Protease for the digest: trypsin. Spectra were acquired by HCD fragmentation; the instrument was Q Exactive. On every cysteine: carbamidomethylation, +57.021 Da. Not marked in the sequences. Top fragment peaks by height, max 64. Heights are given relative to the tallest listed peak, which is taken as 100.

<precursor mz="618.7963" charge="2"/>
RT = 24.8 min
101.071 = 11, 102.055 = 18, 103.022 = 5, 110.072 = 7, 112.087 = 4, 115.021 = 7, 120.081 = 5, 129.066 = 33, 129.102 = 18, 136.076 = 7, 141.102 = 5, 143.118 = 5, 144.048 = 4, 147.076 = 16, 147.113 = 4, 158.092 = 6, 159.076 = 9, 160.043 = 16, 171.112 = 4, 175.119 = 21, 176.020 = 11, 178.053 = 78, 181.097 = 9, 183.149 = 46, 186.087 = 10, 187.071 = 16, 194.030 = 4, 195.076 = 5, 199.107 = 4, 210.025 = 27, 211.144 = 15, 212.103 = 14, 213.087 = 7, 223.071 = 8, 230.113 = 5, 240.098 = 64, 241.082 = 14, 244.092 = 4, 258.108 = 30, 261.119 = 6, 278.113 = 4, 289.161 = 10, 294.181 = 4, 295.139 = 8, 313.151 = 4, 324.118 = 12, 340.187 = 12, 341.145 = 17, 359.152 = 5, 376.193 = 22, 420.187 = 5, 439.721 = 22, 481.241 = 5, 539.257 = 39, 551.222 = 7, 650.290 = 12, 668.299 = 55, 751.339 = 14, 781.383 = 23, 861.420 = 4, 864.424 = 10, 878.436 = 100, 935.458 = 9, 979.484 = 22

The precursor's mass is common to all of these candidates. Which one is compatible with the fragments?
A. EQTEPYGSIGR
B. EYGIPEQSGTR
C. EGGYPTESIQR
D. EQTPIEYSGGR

Candidate D, EQTPIEYSGGR.

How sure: 0.99
Fragment annotation: 101.071: immonium Q, 102.055: a1, 112.087: immonium R-17, 136.076: immonium Y, 158.092: y1-17, 171.112: internal TP-28, 175.119: y1, 181.097: internal TP-18, 183.149: internal PI-28, 199.107: internal TP, 211.144: internal PI, 230.113: a2, 240.098: b2-18, 241.082: b2-17, 258.108: b2, 289.161: y3, 340.187: internal PIE, 341.145: b3-18, 359.152: b3, 376.193: y4, 439.721: y8^2, 481.241: y9-18^2, 539.257: y5, 650.290: y6-18, 668.299: y6, 781.383: y7, 878.436: y8, 979.484: y9